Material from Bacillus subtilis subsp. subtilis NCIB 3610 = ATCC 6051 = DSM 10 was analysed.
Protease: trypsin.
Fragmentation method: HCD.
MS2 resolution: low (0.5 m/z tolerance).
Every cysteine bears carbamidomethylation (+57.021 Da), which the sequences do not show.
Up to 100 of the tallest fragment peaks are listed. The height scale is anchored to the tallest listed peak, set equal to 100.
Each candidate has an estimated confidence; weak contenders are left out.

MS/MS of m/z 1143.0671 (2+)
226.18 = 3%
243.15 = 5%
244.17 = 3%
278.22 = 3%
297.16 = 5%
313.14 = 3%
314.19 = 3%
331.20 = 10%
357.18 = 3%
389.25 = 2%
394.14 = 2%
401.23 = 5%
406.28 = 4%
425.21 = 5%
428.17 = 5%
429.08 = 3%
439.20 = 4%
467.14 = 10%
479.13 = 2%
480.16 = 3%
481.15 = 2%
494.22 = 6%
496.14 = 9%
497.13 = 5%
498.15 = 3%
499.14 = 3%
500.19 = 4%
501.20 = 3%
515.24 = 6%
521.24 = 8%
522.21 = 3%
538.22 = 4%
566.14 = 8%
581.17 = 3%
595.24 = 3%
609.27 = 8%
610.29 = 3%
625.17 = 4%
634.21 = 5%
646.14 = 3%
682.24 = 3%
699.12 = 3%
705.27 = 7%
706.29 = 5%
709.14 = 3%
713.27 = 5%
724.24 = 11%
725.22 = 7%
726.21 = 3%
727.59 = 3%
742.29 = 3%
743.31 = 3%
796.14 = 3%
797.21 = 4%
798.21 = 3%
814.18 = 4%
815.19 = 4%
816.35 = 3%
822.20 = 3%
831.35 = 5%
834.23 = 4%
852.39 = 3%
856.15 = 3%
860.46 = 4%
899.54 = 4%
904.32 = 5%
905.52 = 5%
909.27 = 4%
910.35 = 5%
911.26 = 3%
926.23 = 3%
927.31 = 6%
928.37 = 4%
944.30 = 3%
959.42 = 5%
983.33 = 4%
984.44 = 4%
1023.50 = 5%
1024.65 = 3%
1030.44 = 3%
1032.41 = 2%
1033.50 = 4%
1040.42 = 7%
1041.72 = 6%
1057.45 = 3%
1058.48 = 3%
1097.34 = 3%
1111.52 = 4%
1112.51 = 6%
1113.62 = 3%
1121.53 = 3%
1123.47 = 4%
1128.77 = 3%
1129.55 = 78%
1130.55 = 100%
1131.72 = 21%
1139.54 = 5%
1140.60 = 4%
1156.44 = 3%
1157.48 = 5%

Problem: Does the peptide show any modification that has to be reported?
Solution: No.

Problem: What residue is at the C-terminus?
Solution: It is lysine (K).

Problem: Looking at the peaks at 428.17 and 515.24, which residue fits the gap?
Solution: Gap: 87.07 | Match: serine (S) | Residue mass: 87.03

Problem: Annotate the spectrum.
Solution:
y11: 1129.55
y4: 521.24
y6: 705.27
b10-NH3: 1040.42
b9-NH3: 927.31
b5: 515.24
y11-NH3: 1112.51
b3-NH3: 297.16
b11-NH3: 1139.54
b4: 428.17
b8: 831.35
b11-NH3 isotope: 1140.60
y11-H2O: 1111.52
b9-NH3 isotope: 928.37
y3: 406.28
b9: 944.30
b10: 1057.45
b3: 314.19
y4 isotope: 522.21
y11-NH3 isotope: 1113.62
y2: 278.22
y10: 1032.41

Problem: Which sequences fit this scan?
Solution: ANQNSSNDLLVPGAAQAIDQMK 0.99

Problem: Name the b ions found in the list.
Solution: b3, b4, b5, b8, b9 and b10.

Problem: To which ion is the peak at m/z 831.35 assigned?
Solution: It is b8 at m/z 831.35: the first 8 residues (ANQNSSND), charge 1+.

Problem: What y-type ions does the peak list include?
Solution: y2, y3, y4, y6, y10 and y11.

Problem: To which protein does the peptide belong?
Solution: Small, acid-soluble spore protein B (sspB, P04832), residues 2 to 23.